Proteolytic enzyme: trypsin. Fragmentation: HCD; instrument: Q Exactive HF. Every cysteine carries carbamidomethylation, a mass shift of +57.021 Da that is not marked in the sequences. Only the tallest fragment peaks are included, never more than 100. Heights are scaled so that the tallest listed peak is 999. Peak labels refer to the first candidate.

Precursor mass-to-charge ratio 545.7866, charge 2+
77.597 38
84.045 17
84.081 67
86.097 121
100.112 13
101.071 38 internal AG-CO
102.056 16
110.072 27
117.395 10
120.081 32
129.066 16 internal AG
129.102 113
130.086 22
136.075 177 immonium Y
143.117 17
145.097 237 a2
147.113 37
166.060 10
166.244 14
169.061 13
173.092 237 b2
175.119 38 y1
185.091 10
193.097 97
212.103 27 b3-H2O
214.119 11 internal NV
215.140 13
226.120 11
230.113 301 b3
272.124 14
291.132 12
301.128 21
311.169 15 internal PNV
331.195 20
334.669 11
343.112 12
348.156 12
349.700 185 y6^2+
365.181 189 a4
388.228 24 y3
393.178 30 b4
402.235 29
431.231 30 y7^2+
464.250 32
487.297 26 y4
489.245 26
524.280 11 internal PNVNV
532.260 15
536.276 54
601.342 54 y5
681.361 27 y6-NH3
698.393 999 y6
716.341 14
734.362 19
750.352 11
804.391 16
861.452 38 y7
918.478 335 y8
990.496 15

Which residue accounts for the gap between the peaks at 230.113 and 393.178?
Delta = 163.065; match: tyrosine (Y) (residue mass 163.063).

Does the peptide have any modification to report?
Modifications to report: none.

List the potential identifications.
{"TAGYPNVNVR": "99%"}

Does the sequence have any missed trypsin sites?
No, none.

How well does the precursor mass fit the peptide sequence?
Referenced to the computed m/z of 545.7856, the error is +1.8 ppm.

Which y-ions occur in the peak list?
y1, y3, y4, y5, y6, y7 and y8.